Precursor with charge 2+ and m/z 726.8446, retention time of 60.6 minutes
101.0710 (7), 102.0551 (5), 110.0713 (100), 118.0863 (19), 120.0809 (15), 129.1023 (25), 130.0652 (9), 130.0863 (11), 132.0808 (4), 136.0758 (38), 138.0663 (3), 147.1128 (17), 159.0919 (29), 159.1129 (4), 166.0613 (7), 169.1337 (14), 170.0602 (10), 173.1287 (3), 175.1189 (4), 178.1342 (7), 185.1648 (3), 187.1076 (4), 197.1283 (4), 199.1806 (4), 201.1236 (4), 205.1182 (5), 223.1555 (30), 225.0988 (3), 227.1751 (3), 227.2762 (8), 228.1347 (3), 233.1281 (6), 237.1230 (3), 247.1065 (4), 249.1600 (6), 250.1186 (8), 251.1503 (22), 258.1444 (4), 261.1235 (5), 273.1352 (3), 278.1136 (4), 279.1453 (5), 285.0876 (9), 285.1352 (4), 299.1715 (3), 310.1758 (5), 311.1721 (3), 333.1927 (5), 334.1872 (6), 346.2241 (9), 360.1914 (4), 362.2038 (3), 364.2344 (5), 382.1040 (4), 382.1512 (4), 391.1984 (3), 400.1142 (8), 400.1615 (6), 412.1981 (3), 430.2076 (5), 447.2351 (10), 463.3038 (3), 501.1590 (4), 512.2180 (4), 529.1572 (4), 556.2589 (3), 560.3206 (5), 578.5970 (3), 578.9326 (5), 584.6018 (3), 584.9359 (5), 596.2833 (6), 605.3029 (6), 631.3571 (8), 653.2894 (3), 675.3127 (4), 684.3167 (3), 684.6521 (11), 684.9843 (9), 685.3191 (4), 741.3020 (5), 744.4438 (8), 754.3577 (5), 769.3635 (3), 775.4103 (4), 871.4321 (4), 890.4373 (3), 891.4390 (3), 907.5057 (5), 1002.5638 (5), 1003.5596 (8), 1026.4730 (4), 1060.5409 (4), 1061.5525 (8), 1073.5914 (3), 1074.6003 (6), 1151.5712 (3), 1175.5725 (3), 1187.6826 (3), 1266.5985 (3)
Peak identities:
* 147.1128 = y1+ +K
* 333.1927 = y2+ +W
* 447.2351 = y3+ +N
* 560.3206 = y4+ +I
* 631.3571 = y5+ +A
* 744.4438 = y6+ +L
* 907.5057 = y7+ +Y
* 1151.5712 = y9+ +DE
* 1266.5985 = y10+ +D
* 129.1023 = y1-H2O+
* 130.0863 = y1-NH3+
* 430.2076 = y3-NH3+
* 102.0551 = imm(E)
* 136.0758 = imm(Y)
* 159.0919 = imm(W)
Rank 1: WDDEYLAINWK
Estimated confidence: firm, 99%
Close rivals: none in contention
Modifications: none; Formula: C69H93N15O20; Theoretical neutral mass: 1451.6721 Da; Precursor mass error: +1.7 ppm; Matched intensity: 24%; Bond coverage: 9 of 10
Apparently also in the isolation window: NYLGIDGIPEFGR, 2+, precursor 725.87. Ions: y1+ 175.1189, b2+ 278.1136, b3+ 391.1984, y5+ 605.3029, y7+ 775.4103, y8+ 890.4373, y10+ 1060.5409

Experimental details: The enzyme used for digestion was trypsin. Fragmentation type: HCD.